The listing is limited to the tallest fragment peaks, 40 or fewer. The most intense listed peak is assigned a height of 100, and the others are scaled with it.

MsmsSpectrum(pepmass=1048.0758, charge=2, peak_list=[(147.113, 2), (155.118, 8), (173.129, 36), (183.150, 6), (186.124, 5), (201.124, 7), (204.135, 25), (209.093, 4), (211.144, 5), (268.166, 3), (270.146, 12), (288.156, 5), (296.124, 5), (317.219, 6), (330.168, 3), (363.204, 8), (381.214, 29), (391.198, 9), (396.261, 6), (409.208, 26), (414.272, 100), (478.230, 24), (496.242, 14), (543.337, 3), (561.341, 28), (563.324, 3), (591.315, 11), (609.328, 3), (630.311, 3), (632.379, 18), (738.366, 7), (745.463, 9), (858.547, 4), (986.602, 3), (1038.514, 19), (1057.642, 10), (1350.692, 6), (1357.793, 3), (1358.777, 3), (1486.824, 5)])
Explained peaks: 147.113 = y1 +K | 204.135 = y2 +G | 317.219 = y3 +L | 414.272 = y4 +P | 561.341 = y5 +F | 632.379 = y6 +A | 745.463 = y7 +L | 858.547 = y8 +L | 986.602 = y9 +Q | 1057.642 = y10 +A | 1357.793 = y13 +SNV | 1486.824 = y14 +E | 209.093 = b2 +[Gln->pyro-Glu]-QP | 296.124 = b3 +S | 409.208 = b4 +I | 496.242 = b5 +S | 609.328 = b6 +I | 738.366 = b7 +E | 1038.514 = b10 +SNV | 1350.692 = b13 +AQL | 186.124 = y2-H2O | 396.261 = y4-H2O | 391.198 = b4-H2O | 478.230 = b5-H2O | 591.315 = b6-H2O | 381.214 = a4 | 173.129 = internal SI-CO | 183.150 = internal PL-CO | 201.124 = internal SI | 211.144 = internal PL | 268.166 = internal PLG | 270.146 = internal SIS-H2O | 288.156 = internal SIS | 330.168 = internal SIE
Proposed peptides:
1. [Gln->pyro-Glu]-QPSISIESNVAQLLAFPLGK [high]
Modifications: cyclisation to pyroglutamate on the N-terminus | Molecular formula: C96H155N23O29 | Share of listed intensity explained: 94% | Cleavages seen: 16 of 19 | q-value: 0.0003 | Species: Sordaria macrospora

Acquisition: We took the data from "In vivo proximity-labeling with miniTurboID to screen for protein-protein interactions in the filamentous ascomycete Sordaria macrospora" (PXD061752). The analysed material came from Sordaria macrospora. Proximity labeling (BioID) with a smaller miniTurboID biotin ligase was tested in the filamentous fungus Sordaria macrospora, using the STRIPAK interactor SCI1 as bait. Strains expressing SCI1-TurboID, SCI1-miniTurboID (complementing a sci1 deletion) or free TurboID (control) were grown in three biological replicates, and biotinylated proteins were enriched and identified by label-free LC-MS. Recorded for this sample: material: mycelium, biotin affinity-enriched proteins; medium: Biomalt maize medium. The peptides result from digestion with trypsin. Note that the instrument was Q Exactive HF. These are deconvoluted peaks, so an ion of higher charge, the precursor included, can appear at its 1+ m/z.